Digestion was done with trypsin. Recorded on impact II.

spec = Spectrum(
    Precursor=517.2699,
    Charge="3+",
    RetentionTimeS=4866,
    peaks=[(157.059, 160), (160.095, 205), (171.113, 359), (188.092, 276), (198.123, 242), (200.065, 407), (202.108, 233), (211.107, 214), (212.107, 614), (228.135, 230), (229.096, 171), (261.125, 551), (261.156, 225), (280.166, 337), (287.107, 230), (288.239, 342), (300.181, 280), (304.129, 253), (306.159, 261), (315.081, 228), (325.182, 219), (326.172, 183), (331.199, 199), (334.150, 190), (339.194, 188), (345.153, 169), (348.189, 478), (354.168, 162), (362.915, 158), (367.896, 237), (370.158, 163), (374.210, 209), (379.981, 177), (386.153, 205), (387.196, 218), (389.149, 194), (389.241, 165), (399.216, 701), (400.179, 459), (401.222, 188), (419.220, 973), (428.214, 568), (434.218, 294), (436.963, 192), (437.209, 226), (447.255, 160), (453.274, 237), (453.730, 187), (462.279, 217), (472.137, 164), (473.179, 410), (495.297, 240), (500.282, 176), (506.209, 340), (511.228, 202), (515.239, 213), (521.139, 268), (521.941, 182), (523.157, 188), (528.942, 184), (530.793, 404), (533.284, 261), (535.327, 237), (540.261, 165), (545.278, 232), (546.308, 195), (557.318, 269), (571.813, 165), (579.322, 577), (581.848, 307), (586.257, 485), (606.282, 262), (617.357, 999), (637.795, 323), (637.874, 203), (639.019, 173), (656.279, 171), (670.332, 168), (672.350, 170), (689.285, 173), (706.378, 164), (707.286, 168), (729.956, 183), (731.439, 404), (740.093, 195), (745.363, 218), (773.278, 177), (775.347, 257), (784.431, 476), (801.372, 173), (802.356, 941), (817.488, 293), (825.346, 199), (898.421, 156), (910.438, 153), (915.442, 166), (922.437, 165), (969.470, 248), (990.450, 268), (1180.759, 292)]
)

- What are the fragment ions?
  y2 = 261.156, y3 = 348.189, y4 = 419.220, y6 = 617.357, y8 = 817.488, b2 = 228.135, b4 = 400.179, b5 = 586.257, y4-H2O = 401.222, y5-H2O = 500.282, y6-H2O++ = 300.181, b2-NH3 = 211.107, b7-H2O = 802.356, b8-H2O = 915.442, internal-NGDW = 473.179

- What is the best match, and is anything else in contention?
  LNGDWFSIVVASNK (0.99)

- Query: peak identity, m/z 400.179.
  The peak at m/z 400.179 comes from b4, that is, the first 4 residues (LNGD), charge 1+.